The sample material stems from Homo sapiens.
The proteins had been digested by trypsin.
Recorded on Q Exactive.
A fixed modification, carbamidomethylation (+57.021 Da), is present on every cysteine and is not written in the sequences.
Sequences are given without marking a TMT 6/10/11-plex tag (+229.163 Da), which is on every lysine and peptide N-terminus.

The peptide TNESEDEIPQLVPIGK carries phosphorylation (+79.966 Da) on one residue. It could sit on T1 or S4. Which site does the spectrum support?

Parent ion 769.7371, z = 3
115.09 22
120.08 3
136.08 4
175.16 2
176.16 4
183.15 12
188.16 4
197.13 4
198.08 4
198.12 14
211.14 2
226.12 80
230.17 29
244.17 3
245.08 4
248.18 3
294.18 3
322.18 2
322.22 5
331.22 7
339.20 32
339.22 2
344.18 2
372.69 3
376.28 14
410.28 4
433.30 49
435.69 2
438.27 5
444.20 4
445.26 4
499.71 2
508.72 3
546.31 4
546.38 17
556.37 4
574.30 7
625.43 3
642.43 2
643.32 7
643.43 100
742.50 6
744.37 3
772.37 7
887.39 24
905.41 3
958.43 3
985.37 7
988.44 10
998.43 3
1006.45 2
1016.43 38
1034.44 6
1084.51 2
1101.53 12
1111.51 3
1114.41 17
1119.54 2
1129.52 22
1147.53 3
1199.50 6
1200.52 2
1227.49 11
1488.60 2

With the modification at S4, the peptide reads TNES(ph)EDEIPQLVPIGK. b1 at 331.22, b2 at 445.26 and b3 at 574.30 can be explained by S4 but not by T1.

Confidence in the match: 99%
Assigned peaks: y4 = 643.43, internal-PQ = 226.12, y2 = 433.30, b7-H3PO4 = 1016.43, internal-IPQ = 339.20, tag ion = 230.17, b6-H3PO4 = 887.39, b8-H3PO4 = 1129.52, y3 = 546.38, b7 = 1114.41, y1 = 376.28, internal-PQ-CO = 198.12, internal-IP-CO = 183.15, b8 = 1227.49, b6 = 985.37, b4-H3PO4 = 643.32, b3 = 574.30, b5-H3PO4 = 772.37, b1 = 331.22, y5 = 742.50, a8 = 1199.50, y4++ = 322.22, internal-PQLV = 438.27, b2 = 445.26, internal-VP = 197.13, internal-ED = 245.08, a3 = 546.31, y4-H2O = 625.43, internal-IP = 211.14